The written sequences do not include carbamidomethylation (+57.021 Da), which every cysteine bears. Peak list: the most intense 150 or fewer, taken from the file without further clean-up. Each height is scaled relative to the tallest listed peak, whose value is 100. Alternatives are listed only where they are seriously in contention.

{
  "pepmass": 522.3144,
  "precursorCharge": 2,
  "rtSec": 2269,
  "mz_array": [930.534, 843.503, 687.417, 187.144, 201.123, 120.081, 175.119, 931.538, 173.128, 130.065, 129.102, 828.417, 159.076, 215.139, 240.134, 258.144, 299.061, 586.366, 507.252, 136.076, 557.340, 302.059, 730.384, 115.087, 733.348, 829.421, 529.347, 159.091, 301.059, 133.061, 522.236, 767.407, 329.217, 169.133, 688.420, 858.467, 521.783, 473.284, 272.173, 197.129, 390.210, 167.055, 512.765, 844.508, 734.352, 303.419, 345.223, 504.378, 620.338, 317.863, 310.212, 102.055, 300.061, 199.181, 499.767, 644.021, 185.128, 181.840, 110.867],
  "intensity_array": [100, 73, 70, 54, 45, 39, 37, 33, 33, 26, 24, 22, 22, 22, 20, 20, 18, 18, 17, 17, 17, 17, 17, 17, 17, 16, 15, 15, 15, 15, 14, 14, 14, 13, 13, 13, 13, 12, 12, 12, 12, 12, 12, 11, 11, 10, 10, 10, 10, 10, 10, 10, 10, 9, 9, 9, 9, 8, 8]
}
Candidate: ISGVTLQGIR
Est. probability: 99%
Modified residues: none
Elemental formula: C45H82N14O14
Calculated mass: 1042.6135 Da
Precursor error: +0.7 ppm
Source protein: Probable integral membrane cytochrome D ubiquinol oxidase (Subunit I) CydA (Cytochrome BD-I oxidase subunit I) (cydA, L7N662)
Organism: Mycobacterium tuberculosis
Observed mass: 1042.614 Da
Order not fixed by the main ion series: G8-I9
Marked peaks: a2 at 173.128 | y1 at 175.119 | int TL-CO at 187.144 | int TL-H2O at 197.129 | b2 at 201.123 | int TL at 215.139 | b3-H2O at 240.134 | b3 at 258.144 | y3 at 345.223 | y4 at 473.284 | y5 at 586.366 | y6 at 687.417 | y6 iso1 at 688.420 | y8 at 843.503 | y8 iso1 at 844.508 | y9 at 930.534 | y9 iso1 at 931.538

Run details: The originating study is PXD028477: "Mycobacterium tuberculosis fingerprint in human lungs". Species listed for the study: Homo sapiens and Mycobacterium tuberculosis H37Rv. The protein sample was treated with trypsin for digestion. Instrument: Q Exactive HF-X.